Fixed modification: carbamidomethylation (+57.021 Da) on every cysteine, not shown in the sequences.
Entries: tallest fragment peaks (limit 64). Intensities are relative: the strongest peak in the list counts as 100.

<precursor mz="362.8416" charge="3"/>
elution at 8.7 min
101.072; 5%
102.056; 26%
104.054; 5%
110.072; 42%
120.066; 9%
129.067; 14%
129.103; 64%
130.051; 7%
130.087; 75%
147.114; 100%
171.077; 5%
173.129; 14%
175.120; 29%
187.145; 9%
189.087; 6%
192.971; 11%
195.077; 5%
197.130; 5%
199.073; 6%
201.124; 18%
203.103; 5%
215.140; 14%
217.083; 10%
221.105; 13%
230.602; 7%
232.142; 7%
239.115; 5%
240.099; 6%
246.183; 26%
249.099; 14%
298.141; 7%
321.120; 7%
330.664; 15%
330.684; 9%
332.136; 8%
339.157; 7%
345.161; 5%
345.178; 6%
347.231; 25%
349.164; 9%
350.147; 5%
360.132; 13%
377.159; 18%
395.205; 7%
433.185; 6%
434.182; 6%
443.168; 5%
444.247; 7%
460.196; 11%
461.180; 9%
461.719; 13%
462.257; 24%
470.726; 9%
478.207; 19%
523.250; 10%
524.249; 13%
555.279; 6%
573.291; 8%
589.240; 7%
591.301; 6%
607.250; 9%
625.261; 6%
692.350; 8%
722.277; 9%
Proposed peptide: EQHTEDTVK, firm
Modified residues: none
Elemental formula: C44H71N13O19
Calculated monoisotopic mass: 1085.4989 Da
Share of listed intensity explained: 63%
Cleavages seen: 6 of 8
Protein: Leucine-rich repeat flightless-interacting protein 1 (LRRFIP1, Q32MZ4)
Location: 324-332
Precursor neutral mass: 1085.503 Da
Assignments: 147.114 -> y(1) +K, 246.183 -> y(2) +V, 347.231 -> y(3) +T, 462.257 -> y(4) +D, 591.301 -> y(5) +E, 692.350 -> y(6) +T, 625.261 -> b(5), 129.103 -> y(1)-H2O, 130.087 -> y(1)-NH3, 444.247 -> y(4)-H2O, 573.291 -> y(5)-H2O, 470.726 -> y(8)-NH3++, 240.099 -> b(2)-H2O, 377.159 -> b(3)-H2O, 478.207 -> b(4)-H2O, 607.250 -> b(5)-H2O, 722.277 -> b(6)-H2O, 102.056 -> a(1), 173.129 -> int TV-CO, 189.087 -> int DT-CO, 199.073 -> int DT-H2O, 201.124 -> int TV, 217.083 -> int DT, 221.105 -> int HT-H2O, 239.115 -> int HT, 101.072 -> imm(Q), 110.072 -> imm(H)

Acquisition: Organism: Homo sapiens. Sample conditions: material: saliva; clinical group: healthy. The protease used was trypsin. MS/MS fragmentation: HCD.